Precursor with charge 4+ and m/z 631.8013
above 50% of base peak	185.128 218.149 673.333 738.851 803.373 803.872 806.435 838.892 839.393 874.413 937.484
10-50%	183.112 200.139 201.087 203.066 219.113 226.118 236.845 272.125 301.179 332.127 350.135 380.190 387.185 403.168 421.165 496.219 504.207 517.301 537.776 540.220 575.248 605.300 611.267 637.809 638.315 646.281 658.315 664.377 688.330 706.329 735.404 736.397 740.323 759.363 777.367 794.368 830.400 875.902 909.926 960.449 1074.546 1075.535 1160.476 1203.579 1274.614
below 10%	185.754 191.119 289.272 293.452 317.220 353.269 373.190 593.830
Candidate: ALSDFATAAAEMAAEHMAAFAEVAK, high, 99%
Formula: C110H170N28O36S2
Calculated mass: 2523.1774 Da
Precursor error: -0.5 ppm
Bond coverage: 19 of 24
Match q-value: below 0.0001
Neutral mass: 2523.176 Da
Assigned peaks:
218.149	y2 +AK
317.220	y3 +V
517.301	y5 +AE
664.377	y6 +F
735.404	y7 +A
806.435	y8 +A
937.484	y9 +M
1074.546	y10 +H
537.776	y10(2+)
1203.579	y11 +E
1274.614	y12 +A
637.809	y12(2+)
673.333	y13(2+) +A
738.851	y14(2+) +M
803.373	y15(2+) +E
838.892	y16(2+) +A
874.413	y17(2+) +A
909.926	y18(2+) +A
960.449	y19(2+) +T
185.128	b2 +AL
387.185	b4 +SD
605.300	b6 +FA
706.329	b7 +T
777.367	b8 +A
794.368	b16(2+)
200.139	y2-H2O
688.330	b7-H2O
759.363	b8-H2O
830.400	b9-H2O
191.119	internal FA-CO
201.087	internal AE
203.066	internal SD
219.113	internal FA
272.125	internal AAE
332.127	internal AEM
350.135	internal SDF
403.168	internal AAEM
803.872	y15(2+) isotope
839.393	y16(2+) isotope

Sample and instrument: Taxon: Paracoccus denitrificans SD1. Proteins were cut into peptides with trypsin. Fragmentation: HCD; instrument: Orbitrap Exploris 480.